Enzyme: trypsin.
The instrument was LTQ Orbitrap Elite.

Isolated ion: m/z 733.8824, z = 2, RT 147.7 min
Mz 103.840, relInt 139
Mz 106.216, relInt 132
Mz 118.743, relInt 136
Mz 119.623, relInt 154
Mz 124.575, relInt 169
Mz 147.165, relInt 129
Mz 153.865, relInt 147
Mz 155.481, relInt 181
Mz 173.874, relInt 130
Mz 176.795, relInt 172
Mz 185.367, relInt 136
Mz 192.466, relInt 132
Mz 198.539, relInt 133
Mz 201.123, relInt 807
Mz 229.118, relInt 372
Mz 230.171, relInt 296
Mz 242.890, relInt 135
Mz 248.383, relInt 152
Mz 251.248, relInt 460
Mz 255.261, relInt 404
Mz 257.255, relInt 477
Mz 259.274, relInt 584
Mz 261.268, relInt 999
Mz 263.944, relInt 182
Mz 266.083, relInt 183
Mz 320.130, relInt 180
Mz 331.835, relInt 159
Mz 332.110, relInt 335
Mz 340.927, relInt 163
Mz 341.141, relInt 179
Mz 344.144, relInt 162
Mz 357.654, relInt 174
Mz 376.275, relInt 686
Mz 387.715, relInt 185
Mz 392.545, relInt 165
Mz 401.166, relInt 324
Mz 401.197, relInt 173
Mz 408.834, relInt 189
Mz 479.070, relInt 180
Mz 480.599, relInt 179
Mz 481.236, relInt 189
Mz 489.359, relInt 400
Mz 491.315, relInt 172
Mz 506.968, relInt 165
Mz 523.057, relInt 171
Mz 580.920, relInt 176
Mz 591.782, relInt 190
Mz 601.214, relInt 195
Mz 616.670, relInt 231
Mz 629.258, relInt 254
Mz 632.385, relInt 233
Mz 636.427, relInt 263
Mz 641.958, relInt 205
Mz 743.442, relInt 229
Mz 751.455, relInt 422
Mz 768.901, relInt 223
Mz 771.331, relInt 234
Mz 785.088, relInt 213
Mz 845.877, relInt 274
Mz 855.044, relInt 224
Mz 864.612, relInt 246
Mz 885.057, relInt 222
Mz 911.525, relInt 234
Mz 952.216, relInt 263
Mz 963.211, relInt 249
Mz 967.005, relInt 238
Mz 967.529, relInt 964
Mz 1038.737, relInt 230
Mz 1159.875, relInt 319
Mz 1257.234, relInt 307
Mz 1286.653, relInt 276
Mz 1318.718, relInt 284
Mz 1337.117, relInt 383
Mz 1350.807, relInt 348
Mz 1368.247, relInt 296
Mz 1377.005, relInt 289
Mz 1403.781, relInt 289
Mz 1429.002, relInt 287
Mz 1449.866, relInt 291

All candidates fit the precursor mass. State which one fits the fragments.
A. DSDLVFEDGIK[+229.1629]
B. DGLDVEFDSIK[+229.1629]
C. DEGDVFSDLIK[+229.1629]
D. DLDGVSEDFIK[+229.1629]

Option D, DLDGVSEDFIK[+229.1629].

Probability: 99%
Peaks accounted for: y6 at 967.529 | a2 at 201.123 | y1 at 376.275 | y4 at 751.455 | y2 at 489.359 | b2 at 229.118 | int(SED) at 332.110 | b4 at 401.166 | intact tag at 230.171 | y3 at 636.427 | b3 at 344.144